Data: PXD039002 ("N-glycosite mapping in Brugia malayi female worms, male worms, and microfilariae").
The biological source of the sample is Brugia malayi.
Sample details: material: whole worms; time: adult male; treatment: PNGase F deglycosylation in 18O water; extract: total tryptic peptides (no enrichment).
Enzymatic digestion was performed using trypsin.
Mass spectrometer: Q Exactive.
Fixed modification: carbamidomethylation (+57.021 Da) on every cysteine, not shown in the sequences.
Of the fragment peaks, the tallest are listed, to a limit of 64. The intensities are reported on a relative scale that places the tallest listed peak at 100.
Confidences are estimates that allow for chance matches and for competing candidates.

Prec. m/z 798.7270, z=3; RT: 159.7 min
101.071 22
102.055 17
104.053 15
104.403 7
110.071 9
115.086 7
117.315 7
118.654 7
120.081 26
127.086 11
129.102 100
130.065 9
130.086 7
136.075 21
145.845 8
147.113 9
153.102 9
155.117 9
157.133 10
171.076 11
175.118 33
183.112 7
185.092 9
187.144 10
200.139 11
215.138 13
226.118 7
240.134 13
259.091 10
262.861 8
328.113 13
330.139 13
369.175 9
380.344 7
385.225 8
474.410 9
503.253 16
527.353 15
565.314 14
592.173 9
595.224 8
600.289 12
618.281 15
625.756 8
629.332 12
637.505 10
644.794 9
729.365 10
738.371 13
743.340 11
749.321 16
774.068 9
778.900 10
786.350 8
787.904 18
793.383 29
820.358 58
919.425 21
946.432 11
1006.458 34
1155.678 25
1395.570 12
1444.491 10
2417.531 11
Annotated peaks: 175.118 y1 +R; 503.253 y4 +QAE; 618.281 y5 +D; 749.321 y6 +M; 820.358 y7 +A; 919.425 y8 +V; 1006.458 y9 +S; 1395.570 y12 +EEM; 200.139 b2 +KA; 527.353 b5 +TLL; 629.332 b11++; 738.371 b13++ +MS; 787.904 b14++ +V; 183.112 b2-NH3; 729.365 b13-H2O++; 778.900 b14-H2O++; 101.071 imm Q; 102.055 imm E; 104.053 imm M
Sequence: KATLLQSEKEEMSVAMDQAER
Assignment confidence: 99%
Modified residues: none
Formula: C98H168N28O37S2
Theoretical neutral mass: 2393.1567 Da
Cleavages seen: 11 of 20